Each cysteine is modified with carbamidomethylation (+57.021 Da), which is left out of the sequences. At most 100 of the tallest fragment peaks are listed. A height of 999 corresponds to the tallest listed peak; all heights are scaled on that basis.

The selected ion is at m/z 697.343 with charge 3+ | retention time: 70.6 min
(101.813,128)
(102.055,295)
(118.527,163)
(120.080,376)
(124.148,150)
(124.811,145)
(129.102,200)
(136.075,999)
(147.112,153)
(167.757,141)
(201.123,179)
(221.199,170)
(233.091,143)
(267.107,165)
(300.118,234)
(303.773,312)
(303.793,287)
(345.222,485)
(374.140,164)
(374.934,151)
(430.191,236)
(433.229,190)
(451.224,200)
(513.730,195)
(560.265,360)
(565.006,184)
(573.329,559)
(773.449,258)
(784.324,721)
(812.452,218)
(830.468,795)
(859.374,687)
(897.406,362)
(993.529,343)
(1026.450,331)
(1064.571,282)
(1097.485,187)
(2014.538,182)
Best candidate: HEAIMSDLEAYGTVIDGLR (prob. 0.99)
Elemental formula: C90H144N24O31S | Theoretical neutral mass: 2089.0150 Da | Bond coverage: 10 of 18 | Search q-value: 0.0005 | Order not fixed by the main ion series: H1-E2, A3-I4, M5-D7, T13-V14, I15-D16, G17-R19
Identified fragments: Imm-E 102.055, Imm-Y 136.075, internal-TV 201.123, b(2) 267.107, y(3) 345.222, b(4) 451.224, b(9)^2 513.730, y(5) 573.329, y(7) 773.449, b(7) 784.324, y(8)-H2O 812.452, y(8) 830.468, b(8) 897.406, y(9) 993.529, b(9) 1026.450, y(10) 1064.571, b(10) 1097.485

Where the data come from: The specimen is from Actinia fragacea. Experimental condition: extract: SDT buffer protein extract, trypsin digest. Proteolysis was carried out with trypsin. Measured on Q Exactive HF (HCD).